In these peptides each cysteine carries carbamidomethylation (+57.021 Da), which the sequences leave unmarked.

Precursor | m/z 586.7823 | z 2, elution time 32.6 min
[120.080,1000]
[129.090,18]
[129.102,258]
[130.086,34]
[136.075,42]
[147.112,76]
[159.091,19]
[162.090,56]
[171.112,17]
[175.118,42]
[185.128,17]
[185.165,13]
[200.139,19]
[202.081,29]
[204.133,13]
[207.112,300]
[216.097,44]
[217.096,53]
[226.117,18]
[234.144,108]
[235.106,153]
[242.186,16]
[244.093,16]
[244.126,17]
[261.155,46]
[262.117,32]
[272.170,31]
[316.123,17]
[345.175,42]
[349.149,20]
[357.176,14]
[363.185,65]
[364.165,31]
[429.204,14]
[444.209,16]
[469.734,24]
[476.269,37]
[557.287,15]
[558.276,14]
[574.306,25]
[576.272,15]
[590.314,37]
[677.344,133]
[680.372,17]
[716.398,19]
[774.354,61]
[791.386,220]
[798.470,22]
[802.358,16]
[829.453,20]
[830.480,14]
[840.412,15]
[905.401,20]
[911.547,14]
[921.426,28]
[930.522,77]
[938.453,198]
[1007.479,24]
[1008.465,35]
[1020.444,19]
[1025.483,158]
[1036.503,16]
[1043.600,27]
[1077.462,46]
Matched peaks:
m/z 147.112: y1
m/z 234.144: y2
m/z 363.185: y3
m/z 476.269: y4
m/z 590.314: y5
m/z 677.344: y6
m/z 791.386: y7
m/z 938.453: y8
m/z 469.734: y8++
m/z 1025.483: y9
m/z 235.106: b2
m/z 129.102: y1-H2O
m/z 130.086: y1-NH3
m/z 345.175: y3-H2O
m/z 774.354: y7-NH3
m/z 1007.479: y9-H2O
m/z 1008.465: y9-NH3
m/z 217.096: b2-H2O
m/z 364.165: b3-H2O
m/z 207.112: a2
m/z 202.081: int NS
m/z 262.117: int FN
m/z 316.123: int NSN
m/z 349.149: int SFN
m/z 357.176: int NIE
m/z 429.204: int NSNI
m/z 444.209: int SNIE
m/z 120.080: imm(F)
Proposed sequence: FSFNSNIESK [99%]
Elemental formula: C52H77N13O18
Precursor error: -0.8 ppm
Intensity explained: 78%
Backbone bonds with an ion: 9 of 9
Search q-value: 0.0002
Stretches of unproven order: none

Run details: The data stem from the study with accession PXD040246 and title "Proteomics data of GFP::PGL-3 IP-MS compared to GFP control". This one is from Caenorhabditis elegans. The digesting enzyme was trypsin. Run on Orbitrap Exploris 480, fragmented with HCD.